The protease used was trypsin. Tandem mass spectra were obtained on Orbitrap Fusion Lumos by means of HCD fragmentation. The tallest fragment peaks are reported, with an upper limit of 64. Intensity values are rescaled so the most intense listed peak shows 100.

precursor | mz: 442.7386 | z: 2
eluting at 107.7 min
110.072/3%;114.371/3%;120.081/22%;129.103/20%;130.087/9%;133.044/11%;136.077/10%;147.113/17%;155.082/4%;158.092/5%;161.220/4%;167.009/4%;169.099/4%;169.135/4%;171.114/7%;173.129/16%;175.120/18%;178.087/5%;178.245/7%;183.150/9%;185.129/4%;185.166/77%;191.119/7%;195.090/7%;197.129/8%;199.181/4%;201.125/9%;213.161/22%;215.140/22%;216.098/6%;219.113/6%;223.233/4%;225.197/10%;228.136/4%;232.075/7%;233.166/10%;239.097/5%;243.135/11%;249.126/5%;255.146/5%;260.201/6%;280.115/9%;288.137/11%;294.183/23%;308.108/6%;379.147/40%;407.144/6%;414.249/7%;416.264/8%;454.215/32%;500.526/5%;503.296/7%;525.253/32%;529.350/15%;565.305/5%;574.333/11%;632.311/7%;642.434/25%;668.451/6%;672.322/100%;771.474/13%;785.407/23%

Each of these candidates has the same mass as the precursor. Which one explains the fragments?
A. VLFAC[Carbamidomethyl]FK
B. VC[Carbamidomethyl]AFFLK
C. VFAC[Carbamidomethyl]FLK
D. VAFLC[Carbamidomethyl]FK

A, i.e. VLFAC[Carbamidomethyl]FK.

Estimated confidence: 0.99
Matched peaks:
mz,ion
147.113,y1 +K
294.183,y2 +F
454.215,y3 +C[Carbamidomethyl]
525.253,y4 +A
672.322,y5 +F
785.407,y6 +L
213.161,b2 +VL
129.103,y1-H2O
130.087,y1-NH3
185.166,a2
191.119,internal-FA-CO
219.113,internal-FA
232.075,internal-AC[Carbamidomethyl]
280.115,internal-C[Carbamidomethyl]F-CO
308.108,internal-C[Carbamidomethyl]F
379.147,internal-FAC[Carbamidomethyl]
120.081,F immonium
133.044,C(cam) immonium